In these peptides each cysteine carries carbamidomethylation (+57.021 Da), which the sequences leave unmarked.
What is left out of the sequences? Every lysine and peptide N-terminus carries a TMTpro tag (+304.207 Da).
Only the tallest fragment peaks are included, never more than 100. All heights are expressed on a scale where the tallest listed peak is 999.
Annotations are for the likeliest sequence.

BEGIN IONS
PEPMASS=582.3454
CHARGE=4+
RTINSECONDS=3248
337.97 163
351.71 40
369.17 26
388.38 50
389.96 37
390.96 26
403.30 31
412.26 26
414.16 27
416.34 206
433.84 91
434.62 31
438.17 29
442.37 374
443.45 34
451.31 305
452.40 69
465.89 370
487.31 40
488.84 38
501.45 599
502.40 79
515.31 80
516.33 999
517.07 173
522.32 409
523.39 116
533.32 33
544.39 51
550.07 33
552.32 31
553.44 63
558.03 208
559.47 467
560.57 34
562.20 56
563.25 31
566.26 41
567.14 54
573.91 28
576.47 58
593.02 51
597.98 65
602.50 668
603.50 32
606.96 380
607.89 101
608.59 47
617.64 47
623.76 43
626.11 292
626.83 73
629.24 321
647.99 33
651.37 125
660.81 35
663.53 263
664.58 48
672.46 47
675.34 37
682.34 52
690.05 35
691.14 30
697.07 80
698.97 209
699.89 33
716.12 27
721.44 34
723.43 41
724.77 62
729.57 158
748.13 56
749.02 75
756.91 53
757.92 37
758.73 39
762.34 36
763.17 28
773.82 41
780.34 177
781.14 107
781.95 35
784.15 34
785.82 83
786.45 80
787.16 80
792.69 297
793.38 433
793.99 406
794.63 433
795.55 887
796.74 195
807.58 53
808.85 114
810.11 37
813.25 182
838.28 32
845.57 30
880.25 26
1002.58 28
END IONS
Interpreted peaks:
416.34 → b4++
442.37 → b1
443.45 → b1 13C
451.31 → y1
452.40 → y1 13C
465.89 → b5++
501.45 → b6++
516.33 → b8+++
522.32 → y2
523.39 → y2 13C
558.03 → b7++
559.47 → b9+++
602.50 → b10+++
606.96 → y5++
626.11 → b11+++
629.24 → y11+++
651.37 → y3
663.53 → y6++
698.97 → y7++
780.34 → y4
813.25 → y9++
Leading candidate: HPYEVAIKEEAK
ID confidence: high
Mods: only the fixed ones
Formula: C88[13C]21H175N19[15N]6O29
Calculated monoisotopic mass: 2325.3514 Da
Bond coverage: 10 of 11
Precursor neutral mass: 2325.352 Da
Residues whose order the peaks leave open: P2-Y3

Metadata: Organism(s): Mus musculus. Conditions of this sample: material: liver; mixed channels: liver from 8 mouse strains (129S1/SvImJ, A/J, C57BL/6J, CAST/EiJ, NOD/ShiLtJ, NZO/HlLtJ, PWK/PhJ, WSB/EiJ). Peptides were produced with trypsin as the protease. Instrument and fragmentation method: Orbitrap Eclipse, CID. MS2 resolution: low (0.5 m/z tolerance).